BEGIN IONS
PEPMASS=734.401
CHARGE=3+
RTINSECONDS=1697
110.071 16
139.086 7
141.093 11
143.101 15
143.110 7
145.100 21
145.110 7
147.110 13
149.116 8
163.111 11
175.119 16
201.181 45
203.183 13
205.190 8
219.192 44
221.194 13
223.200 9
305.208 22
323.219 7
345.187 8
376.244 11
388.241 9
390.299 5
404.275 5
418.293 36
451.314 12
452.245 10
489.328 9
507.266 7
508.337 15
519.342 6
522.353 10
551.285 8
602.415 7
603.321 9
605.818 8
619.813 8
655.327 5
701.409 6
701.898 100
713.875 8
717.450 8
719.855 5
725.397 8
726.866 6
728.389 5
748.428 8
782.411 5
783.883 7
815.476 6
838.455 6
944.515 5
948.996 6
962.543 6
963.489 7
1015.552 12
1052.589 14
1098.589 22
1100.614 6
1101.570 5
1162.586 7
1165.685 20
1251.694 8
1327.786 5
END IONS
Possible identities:
- [+304.2054]-LC[+57.0215]GIHTDHAEQIK[+304.2054]A - fairly confident
Theoretical neutral mass: 2200.1884 Da | Explained intensity: 15% | Cleavages seen: 8 of 13 | Protein match: Spectrin alpha chain (C7M84_018870, A0A3R7LUE4) | Residues: 325-338 | Measured neutral mass: 2200.181 Da | Stretches of unproven order: C2-I4, H5-D7, K13-A14
Assigned peaks: 418.293 = b1; 110.071 = imm(H); 522.353 = y2; 619.813 = b8++; 551.285 = b7++; 748.428 = b4; 783.883 = b11++; 719.855 = b10++; 1101.570 = b7; 728.389 = prec-H2O+++; 655.327 = b9++; 390.299 = a1

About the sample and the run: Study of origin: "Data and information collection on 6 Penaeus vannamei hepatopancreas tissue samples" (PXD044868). The sample was sourced from Penaeus vannamei. Conditions of this sample: material: hepatopancreas; treatment: white spot syndrome virus infection; time: 12 h post infection. The sample was digested using trypsin. The instrument was Q Exactive HF.